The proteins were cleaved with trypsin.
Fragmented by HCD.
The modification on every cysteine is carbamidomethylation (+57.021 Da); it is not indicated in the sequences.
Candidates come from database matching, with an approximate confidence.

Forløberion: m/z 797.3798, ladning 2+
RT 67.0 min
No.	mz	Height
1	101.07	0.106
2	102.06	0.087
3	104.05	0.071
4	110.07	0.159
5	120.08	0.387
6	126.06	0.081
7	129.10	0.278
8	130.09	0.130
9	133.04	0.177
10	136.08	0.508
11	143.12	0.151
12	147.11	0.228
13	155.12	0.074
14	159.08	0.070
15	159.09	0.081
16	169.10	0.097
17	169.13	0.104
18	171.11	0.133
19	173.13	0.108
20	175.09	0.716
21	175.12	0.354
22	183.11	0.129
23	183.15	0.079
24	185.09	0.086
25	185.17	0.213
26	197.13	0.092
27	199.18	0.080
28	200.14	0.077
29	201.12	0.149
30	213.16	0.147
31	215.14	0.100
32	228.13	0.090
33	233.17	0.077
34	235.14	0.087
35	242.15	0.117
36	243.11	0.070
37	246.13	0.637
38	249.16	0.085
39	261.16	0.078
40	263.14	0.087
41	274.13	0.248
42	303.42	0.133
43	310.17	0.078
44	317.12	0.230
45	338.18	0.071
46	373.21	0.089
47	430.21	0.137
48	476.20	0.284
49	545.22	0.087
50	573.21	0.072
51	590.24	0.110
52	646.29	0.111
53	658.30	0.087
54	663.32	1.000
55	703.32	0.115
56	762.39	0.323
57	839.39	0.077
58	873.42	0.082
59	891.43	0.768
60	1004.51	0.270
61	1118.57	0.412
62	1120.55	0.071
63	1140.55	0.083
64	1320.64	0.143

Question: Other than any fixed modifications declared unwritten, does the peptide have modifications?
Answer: Yes. Present: oxidation on W3.

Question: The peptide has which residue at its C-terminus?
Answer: R, that is, arginine.

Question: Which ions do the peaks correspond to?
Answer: y1 +R (175.12) | y2 +Y (338.18) | y5 +PNN (663.32) | y6 +V (762.39) | y7 +E (891.43) | y8 +I (1004.51) | y9 +N (1118.57) | y10 +W(ox) (1320.64) | b2 +CL (274.13) | b3 +W(ox) (476.20) | b4 +N (590.24) | b5 +I (703.32) | y5-NH3 (646.29) | y7-H2O (873.42) | b4-NH3 (573.21) | a1 (133.04) | a2 (246.13) | internal VP-CO (169.13) | internal VP (197.13) | internal NI-CO (200.14) | internal NI (228.13) | internal W(ox)N (317.12) | internal LW(ox)N (430.21) | immonium E (102.06) | immonium Y (136.08) | immonium W (159.09)

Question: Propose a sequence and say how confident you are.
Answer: CLW(ox)NIEVPNNYR (0.90)

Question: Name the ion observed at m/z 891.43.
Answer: The peak at m/z 891.43 comes from y7, that is, the last 7 residues (EVPNNYR), charge 1+.

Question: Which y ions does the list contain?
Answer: y1, y2, y5, y6, y7, y8, y9 and y10.

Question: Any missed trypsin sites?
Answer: None.

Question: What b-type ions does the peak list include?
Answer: b2, b3, b4 and b5.